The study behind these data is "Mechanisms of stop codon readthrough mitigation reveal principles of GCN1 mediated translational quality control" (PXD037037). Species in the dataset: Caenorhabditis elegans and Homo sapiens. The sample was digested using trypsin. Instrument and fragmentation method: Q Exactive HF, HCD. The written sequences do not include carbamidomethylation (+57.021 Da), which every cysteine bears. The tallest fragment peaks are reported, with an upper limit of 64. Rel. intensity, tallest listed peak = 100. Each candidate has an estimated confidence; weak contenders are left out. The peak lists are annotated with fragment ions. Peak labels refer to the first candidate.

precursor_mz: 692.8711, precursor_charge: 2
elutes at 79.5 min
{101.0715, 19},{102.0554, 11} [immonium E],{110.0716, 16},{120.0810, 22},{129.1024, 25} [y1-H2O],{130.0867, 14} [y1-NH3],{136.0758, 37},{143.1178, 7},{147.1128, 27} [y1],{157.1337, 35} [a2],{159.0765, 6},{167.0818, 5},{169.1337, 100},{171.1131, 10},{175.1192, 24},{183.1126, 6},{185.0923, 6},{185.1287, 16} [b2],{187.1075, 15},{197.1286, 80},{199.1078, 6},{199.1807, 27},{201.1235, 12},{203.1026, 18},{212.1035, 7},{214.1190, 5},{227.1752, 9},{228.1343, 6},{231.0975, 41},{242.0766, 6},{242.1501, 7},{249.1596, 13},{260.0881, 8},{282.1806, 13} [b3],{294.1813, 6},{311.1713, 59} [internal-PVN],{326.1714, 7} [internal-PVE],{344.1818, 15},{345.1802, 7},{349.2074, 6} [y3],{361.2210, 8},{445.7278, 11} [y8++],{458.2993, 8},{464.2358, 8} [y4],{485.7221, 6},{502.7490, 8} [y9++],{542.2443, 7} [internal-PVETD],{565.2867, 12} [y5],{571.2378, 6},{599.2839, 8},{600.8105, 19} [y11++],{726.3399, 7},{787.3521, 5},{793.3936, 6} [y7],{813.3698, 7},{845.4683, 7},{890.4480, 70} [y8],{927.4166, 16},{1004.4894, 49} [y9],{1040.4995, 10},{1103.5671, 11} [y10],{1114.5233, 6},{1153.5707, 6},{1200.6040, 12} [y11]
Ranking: {"ALPVNPVETDTTK": 0.99}
Modifications: none
Formula: C60H101N15O22
Precursor mass error: +2.2 ppm
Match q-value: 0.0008
Source protein: DNA polymerase alpha subunit B (div-1, Q21625)
Cleavage: one end was not made by the enzyme
Residues the ladder does not order: A1-L2, V7-E8